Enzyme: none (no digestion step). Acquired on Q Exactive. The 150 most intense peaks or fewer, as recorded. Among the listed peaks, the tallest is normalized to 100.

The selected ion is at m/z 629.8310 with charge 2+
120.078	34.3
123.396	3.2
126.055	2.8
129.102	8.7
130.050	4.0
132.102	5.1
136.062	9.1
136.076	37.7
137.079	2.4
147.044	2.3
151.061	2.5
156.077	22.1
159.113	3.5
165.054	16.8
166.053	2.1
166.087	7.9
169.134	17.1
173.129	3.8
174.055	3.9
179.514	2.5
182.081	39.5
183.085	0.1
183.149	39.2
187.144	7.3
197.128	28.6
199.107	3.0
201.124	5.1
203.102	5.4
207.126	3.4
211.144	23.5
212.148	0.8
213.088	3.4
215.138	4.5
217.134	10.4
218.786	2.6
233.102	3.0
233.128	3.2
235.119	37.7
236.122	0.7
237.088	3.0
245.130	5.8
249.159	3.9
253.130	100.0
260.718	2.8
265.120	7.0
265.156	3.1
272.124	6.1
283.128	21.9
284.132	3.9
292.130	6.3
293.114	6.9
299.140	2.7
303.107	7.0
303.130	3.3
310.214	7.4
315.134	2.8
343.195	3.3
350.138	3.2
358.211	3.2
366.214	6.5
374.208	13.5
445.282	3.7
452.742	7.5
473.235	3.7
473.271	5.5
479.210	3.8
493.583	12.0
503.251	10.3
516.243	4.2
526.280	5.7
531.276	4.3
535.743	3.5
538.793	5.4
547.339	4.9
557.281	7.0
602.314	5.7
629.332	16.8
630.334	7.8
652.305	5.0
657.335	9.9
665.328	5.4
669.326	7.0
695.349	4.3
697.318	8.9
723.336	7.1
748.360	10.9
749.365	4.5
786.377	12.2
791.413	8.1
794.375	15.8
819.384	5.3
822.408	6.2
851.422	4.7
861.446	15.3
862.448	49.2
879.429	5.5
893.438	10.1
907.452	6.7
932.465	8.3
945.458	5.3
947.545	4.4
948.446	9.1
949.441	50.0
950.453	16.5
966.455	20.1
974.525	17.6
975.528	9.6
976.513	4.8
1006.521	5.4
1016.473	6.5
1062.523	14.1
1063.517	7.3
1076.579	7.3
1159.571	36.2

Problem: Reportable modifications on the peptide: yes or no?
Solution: No modifications to list.

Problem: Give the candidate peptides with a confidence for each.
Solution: VPIYEGYALPH
Est. probability: 0.99

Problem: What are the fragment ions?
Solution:
156.077	y1+
253.130	y2+
366.214	y3+
657.335	y6+
786.377	y7+
949.441	y8+
1062.523	y9+
1159.571	y10+
197.128	b2+
310.214	b3+
473.271	b4+
602.314	b5+
822.408	b7+
893.438	b8+
1006.521	b9+
235.119	y2-H2O+
169.134	a2+
445.282	a4+
292.130	internal-GYA
374.208	internal-PIY
503.251	internal-PIYE
723.336	internal-PIYEGY
136.076	Y immonium
137.079	Y immonium M+1
236.122	y2-H2O+ M+1
1063.517	y9+ M+1